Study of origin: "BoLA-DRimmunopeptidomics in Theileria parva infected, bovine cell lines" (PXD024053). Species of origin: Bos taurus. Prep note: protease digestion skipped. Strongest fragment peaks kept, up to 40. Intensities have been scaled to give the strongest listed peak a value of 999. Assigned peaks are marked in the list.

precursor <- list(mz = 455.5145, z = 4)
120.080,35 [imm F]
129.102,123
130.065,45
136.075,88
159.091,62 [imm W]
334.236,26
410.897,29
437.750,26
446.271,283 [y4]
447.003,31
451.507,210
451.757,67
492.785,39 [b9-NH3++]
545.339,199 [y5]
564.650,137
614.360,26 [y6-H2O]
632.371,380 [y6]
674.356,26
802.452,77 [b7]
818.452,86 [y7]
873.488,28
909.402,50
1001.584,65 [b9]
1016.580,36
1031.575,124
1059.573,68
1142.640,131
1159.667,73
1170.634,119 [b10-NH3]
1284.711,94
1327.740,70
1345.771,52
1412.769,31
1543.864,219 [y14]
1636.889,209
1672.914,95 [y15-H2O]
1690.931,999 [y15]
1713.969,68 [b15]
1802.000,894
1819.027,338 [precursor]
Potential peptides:
* KFGERALKAWSVARLS	99%
Mods: none | Elemental formula: C83H135N25O21 | Monoisotopic mass: 1818.0264 Da | Precursor mass error: +1.3 ppm | Bond coverage: 8 of 15 | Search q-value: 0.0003 | From protein: Albumin (ALB, P02769) | Location: 228-243 | Organism: Bos taurus | Measured neutral mass: 1818.029 Da